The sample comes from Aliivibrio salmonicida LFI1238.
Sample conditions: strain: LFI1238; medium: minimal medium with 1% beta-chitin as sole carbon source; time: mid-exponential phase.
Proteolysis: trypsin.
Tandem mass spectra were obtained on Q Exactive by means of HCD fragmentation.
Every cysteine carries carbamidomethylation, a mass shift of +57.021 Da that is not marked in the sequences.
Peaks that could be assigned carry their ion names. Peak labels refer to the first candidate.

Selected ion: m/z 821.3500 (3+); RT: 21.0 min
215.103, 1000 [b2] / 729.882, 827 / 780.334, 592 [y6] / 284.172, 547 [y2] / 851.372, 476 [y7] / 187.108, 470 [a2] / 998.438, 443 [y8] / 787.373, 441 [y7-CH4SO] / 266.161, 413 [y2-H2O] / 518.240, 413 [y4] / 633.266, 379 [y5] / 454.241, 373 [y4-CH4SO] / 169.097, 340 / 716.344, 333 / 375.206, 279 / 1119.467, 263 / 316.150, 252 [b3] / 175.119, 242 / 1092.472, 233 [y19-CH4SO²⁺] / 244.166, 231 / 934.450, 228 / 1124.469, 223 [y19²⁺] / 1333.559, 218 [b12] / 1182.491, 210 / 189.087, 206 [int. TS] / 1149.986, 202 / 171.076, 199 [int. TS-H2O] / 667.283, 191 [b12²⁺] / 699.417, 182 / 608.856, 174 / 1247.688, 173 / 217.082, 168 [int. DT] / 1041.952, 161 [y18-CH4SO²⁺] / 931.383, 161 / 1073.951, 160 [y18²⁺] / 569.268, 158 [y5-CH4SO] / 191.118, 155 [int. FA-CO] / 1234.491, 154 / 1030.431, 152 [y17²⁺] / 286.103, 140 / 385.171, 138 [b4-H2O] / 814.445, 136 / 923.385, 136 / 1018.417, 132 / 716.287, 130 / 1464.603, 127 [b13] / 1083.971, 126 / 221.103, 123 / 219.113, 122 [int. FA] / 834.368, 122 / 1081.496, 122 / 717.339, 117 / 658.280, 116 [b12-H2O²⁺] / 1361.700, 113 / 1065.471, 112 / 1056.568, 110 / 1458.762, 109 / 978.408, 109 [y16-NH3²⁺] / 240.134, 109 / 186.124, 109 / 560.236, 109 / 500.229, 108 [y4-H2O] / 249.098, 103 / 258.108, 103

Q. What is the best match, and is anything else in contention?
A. VDTSSQNSRNEDMFAFDSM[Oxidation]HK (99%)

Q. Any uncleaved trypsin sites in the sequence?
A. Missed cleavage count: 1; located after R9.

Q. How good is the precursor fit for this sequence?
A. Since the calculated m/z is 821.3498, the error works out to +0.3 ppm.

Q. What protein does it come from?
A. Outer membrane protein (VSAL_I1132, B6EJ86), residues 20 to 40.

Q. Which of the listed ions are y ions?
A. y2, y4, y5, y6, y7, y8, y17, y18 and y19.